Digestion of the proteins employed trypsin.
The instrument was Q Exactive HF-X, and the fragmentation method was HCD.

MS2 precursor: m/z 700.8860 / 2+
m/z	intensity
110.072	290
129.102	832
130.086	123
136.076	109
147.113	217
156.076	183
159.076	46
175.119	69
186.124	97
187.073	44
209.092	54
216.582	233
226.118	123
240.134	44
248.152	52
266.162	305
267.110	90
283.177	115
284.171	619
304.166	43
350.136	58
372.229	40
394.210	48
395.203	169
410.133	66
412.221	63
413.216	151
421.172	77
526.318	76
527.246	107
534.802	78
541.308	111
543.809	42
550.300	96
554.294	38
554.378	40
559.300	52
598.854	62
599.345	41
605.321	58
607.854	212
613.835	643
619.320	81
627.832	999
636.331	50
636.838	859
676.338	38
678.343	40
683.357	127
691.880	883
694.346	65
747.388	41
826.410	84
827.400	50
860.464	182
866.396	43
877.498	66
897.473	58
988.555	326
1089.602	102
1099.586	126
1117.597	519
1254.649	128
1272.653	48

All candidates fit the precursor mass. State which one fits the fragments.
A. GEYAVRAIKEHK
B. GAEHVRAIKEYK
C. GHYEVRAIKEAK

A, peptide GEYAVRAIKEHK. The counts of b and y ions that match are 17 for A, 3 for B and 3 for C.

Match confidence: confident, 99%
Ion assignments: 110.07 is immonium H, 129.10 is y1-H2O, 130.09 is y1-NH3, 136.08 is immonium Y, 147.11 is y1, 159.08 is a2, 187.07 is b2, 266.16 is y2-H2O, 267.11 is int. EH, 284.17 is y2, 350.14 is b3, 395.20 is y3-H2O, 413.22 is y3, 421.17 is b4, 526.32 is y9 2+, 541.31 is y4, 550.30 is b10-H2O 2+, 559.30 is b10 2+, 598.85 is y10-H2O 2+, 599.35 is y10-NH3 2+, 607.85 is y10 2+, 619.32 is b11-NH3 2+, 627.83 is b11 2+, 676.34 is b6, 691.88 is precursor-H2O 2+, 747.39 is b7, 860.46 is b8, 988.56 is b9, 1089.60 is a10, 1099.59 is b10-H2O, 1117.60 is b10, 1254.65 is b11